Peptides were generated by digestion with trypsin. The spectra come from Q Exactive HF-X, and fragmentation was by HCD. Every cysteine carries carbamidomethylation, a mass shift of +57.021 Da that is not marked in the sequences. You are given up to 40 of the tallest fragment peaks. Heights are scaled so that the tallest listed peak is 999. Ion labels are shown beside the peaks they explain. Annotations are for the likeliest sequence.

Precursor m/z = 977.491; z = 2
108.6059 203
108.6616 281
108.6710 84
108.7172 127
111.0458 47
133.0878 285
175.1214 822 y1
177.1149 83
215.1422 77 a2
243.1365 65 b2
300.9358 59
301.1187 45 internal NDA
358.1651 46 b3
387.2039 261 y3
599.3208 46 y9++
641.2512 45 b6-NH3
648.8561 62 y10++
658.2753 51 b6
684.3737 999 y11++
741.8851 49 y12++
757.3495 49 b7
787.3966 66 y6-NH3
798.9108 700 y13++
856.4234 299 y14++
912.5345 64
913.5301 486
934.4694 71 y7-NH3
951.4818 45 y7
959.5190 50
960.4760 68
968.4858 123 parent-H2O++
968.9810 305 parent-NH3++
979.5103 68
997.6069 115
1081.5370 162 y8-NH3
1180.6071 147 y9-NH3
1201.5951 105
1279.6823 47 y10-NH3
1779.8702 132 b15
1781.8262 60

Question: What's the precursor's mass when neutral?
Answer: The value is 1952.967 Da, the product of (m/z − 1.00728) and 2.

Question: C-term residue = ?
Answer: Arginine (R)

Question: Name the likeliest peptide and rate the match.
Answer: IEDNDAVVFFNFRPDR
How sure: 0.99
Not ruled out: nothing close

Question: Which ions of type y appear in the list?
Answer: y1, y3, y7, y9, y10, y11, y12, y13 and y14.

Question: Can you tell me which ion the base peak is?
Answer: m/z 684.3737 is labelled y11++, which refers to the last 11 residues (AVVFFNFRPDR), charge 2+.